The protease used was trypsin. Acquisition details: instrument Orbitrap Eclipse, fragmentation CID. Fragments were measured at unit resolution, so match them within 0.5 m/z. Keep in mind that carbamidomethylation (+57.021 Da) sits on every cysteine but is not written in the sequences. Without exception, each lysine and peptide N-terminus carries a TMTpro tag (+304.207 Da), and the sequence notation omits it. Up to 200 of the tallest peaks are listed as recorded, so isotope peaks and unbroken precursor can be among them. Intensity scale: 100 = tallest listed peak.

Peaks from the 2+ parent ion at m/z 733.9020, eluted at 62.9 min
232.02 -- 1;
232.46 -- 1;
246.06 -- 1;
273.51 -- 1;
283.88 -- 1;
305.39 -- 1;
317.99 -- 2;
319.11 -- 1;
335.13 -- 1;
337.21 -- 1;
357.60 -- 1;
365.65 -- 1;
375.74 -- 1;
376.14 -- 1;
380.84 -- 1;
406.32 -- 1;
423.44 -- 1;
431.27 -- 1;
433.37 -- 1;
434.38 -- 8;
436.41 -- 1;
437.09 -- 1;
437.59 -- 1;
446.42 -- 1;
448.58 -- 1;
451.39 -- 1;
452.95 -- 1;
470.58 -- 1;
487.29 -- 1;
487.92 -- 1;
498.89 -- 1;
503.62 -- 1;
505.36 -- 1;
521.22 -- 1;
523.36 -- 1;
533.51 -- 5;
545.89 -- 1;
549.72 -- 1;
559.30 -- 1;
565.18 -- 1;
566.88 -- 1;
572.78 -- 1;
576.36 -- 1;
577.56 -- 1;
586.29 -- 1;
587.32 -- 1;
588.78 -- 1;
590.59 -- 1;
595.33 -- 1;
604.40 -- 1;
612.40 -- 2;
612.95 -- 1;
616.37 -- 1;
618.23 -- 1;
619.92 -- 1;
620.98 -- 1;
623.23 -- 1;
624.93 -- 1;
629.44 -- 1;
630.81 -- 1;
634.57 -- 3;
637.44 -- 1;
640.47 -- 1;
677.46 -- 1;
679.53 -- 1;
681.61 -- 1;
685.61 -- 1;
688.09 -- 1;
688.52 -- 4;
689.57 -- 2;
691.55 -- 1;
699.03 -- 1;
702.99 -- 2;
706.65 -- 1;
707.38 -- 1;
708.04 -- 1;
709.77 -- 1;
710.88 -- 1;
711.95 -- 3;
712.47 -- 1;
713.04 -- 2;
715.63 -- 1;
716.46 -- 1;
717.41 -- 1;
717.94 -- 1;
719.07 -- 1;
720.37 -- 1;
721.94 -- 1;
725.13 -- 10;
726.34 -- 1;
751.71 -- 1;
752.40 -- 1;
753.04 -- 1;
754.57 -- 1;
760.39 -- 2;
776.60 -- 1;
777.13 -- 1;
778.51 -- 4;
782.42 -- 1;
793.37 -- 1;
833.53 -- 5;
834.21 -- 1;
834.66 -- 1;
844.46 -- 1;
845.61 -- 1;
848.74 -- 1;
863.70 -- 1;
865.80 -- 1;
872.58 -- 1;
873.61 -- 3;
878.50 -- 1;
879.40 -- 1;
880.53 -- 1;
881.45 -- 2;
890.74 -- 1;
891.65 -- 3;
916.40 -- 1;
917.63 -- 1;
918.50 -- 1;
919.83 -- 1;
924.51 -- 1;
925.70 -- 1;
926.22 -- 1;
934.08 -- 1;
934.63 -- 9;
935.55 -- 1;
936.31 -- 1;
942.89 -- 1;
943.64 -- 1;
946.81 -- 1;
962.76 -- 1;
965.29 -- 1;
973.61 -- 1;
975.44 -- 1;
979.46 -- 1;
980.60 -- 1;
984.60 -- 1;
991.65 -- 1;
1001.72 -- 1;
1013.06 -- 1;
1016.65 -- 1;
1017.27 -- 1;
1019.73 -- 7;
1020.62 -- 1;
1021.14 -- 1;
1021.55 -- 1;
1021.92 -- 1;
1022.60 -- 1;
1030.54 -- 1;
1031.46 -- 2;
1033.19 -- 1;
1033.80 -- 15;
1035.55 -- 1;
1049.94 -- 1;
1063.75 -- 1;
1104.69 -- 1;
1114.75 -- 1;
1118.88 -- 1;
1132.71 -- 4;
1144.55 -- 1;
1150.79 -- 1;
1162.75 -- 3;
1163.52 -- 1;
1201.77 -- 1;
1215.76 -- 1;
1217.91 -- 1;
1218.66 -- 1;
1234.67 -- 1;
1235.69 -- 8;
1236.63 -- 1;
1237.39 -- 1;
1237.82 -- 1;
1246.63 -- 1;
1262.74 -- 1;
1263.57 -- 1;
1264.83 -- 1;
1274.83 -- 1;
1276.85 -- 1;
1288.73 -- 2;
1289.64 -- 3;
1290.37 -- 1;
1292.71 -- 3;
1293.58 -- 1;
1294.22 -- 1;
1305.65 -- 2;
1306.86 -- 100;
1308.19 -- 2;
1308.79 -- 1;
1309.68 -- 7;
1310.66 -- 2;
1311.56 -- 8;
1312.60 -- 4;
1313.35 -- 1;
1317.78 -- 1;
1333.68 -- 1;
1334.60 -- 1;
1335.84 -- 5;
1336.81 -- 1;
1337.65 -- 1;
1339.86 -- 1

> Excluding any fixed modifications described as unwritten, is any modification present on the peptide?
No modifications to list.

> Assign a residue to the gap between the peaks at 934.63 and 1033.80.
Measured gap 99.17 versus residue mass 99.07: a match to valine (V).

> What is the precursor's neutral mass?
From (m/z − 1.00728) × 2 we get 1465.789 Da.

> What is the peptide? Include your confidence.
EVTGSIQLCR (prob. 0.99)

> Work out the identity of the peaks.
y7 at 833.53 | y8 at 934.63 | y9 at 1033.80 | b1 at 434.38 | b2 at 533.51 | b3 at 634.57 | b5 at 778.51 | b6 at 891.65 | b7 at 1019.73 | b8 at 1132.71 | b9 at 1292.71 | b6-H2O at 873.61 | p-H2O^2+ at 725.13 | y8 13C at 935.55 | b7 13C at 1020.62 | b9 13C at 1293.58

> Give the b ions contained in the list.
b1, b2, b3, b5, b6, b7, b8 and b9.

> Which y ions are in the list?
y7, y8 and y9.